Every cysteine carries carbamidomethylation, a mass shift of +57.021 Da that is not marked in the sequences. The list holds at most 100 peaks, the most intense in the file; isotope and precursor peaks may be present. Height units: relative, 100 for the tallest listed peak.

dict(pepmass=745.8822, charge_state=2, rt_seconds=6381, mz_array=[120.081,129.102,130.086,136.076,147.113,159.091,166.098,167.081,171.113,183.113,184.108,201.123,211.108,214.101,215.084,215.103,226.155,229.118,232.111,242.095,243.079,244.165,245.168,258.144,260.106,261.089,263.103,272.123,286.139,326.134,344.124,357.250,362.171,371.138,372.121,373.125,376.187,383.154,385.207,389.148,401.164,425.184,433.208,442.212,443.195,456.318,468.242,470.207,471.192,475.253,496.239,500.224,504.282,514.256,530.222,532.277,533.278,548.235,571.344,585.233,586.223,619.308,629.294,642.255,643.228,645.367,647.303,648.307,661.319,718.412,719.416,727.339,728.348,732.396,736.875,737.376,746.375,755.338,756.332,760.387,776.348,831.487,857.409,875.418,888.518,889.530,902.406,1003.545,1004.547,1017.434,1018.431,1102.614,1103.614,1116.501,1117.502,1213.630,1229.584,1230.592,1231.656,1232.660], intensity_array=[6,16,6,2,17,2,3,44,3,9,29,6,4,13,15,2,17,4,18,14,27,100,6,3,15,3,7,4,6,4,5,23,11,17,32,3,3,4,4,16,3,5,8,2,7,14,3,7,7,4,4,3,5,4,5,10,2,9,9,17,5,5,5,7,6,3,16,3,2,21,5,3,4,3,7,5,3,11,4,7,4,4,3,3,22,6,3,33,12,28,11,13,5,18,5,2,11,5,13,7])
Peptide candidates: {"QMEVDGIFDVLPK": "secure"}
PTMs: none
Calculated monoisotopic mass: 1489.7487 Da
Bonds covered: 10 of 12
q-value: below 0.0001
Precursor neutral mass: 1489.750 Da
Order taken from the database: Q1-M2, G6-I7
Labelled peaks: y2 (244.17) | y9 (1003.55) | b3-17 (372.12) | b9-18 (1017.43) | b2-17 (243.08) | y3 (357.25) | y8 (888.52) | y6 (718.41) | a2 (232.11) | b10-18 (1116.50) | b3-18 (371.14) | y2-18 (226.16) | b5-18 (585.23) | y1 (147.11) | b3 (389.15) | y1-18 (129.10) | b2 (260.11) | b2-18 (242.10) | y4 (456.32) | y10 (1102.61) | y11 (1231.66) | y9 13C (1004.55) | b11-18 (1229.58) | int. FDV (362.17) | b7-18 (755.34) | b9-18 13C (1018.43) | y5 (571.34) | int. DGIF (433.21) | b4-18 (470.21) | b4-17 (471.19) | y11 13C (1232.66) | b6-18 (642.26) | prec-18^2+ (736.88) | int. FD (263.10) | y2 13C (245.17) | imm. F (120.08) | int. DGI (286.14) | y1-17 (130.09) | int. EV-28 (201.12) | b10-18 13C (1117.50) | y6 13C (719.42) | b5-17 (586.22) | y10 13C (1103.61) | prec-18^2+ 13C (737.38) | b11-18 13C (1230.59) | int. EV-18 (211.11) | int. VDG (272.12) | int. VDGI (385.21) | int. IFDV (475.25) | int. EV (229.12) | int. ME (261.09) | b3-17 13C (373.13) | int. EVDG (401.16) | b8-18 (902.41) | int. GI (171.11) | int. IFD (376.19) | int. VD (215.10)

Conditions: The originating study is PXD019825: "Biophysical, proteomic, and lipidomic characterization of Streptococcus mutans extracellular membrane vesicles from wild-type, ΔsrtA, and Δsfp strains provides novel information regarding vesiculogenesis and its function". Sample origin: Streptococcus mutans serotype C. Sample details: material: cytoplasmic membrane; medium: Terleckyj defined medium; genotype: srtA deletion. The proteins underwent trypsin digestion. The experiment used Q Exactive HF as its mass spectrometer.